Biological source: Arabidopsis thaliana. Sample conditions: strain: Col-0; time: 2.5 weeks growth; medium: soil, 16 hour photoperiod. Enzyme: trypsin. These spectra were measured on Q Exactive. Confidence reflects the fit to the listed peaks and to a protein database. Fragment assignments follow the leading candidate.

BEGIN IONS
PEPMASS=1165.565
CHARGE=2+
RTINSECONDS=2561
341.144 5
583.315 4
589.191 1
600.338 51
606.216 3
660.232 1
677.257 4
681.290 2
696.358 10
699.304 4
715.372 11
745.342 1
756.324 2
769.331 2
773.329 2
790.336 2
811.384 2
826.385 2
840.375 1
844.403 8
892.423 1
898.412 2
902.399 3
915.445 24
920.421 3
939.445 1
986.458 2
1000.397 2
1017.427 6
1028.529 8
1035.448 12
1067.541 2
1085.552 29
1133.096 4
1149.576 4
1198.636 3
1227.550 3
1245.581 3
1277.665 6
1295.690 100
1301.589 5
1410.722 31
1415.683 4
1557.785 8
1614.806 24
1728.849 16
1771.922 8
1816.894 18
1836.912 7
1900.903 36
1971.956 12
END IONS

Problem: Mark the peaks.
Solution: 600.338 y(5); 715.372 y(6); 844.403 y(7); 915.445 y(8); 1028.529 y(9); 1085.552 y(10); 1198.636 y(11); 1295.690 y(12); 1410.722 y(13); 1557.785 y(14); 1614.806 y(15); 1728.849 y(16); 1900.903 y(18); 1971.956 y(19); 920.421 b(10); 1035.448 b(11); 1245.581 b(13); 1415.683 b(15); 583.315 y(5)-NH3; 898.412 y(8)-NH3; 1067.541 y(10)-H2O; 699.304 b(8)-NH3; 756.324 b(9)-NH3; 902.399 b(10)-H2O; 1017.427 b(11)-H2O; 892.423 a(10); 341.144 internal PEN

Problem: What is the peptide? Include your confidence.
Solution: TGSLAGDNGFDPLGLAEDPENLK
Chance of being right: 0.99
Other possibilities: none found

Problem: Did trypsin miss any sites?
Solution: No site was missed.